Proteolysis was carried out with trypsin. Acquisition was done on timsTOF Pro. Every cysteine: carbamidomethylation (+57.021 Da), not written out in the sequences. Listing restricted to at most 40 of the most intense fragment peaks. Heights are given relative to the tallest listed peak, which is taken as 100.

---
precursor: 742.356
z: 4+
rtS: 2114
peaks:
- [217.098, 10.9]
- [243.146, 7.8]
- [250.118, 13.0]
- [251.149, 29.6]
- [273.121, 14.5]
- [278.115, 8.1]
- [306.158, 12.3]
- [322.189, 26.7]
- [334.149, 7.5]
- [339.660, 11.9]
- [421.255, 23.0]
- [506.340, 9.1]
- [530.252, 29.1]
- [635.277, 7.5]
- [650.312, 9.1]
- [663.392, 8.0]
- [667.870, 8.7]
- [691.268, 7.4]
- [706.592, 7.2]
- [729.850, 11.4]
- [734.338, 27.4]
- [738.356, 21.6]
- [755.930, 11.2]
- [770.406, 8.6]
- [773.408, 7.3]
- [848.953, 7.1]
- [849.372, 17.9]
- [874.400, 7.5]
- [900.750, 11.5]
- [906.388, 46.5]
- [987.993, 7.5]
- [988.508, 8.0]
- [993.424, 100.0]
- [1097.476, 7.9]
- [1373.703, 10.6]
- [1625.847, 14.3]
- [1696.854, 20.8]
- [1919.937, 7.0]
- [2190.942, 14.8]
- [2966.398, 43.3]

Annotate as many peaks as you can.
243.146	int(NK)
250.118	int(NY-CO)
251.149	b2
273.121	int(SAN)
278.115	int(NY)
306.158	y2
322.189	b3
421.255	b4
530.252	y4
667.870	b12 2+
734.338	y6
848.953	b16 2+
849.372	y7
906.388	y8
993.424	y9
1625.847	b15
1696.854	b16
2190.942	y20
2966.398	p

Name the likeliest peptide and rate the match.
* LHAVINKPGQFEGFSANYSGDGFSHMR (prob. 99%)

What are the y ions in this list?
y2, y4, y6, y7, y8, y9 and y20.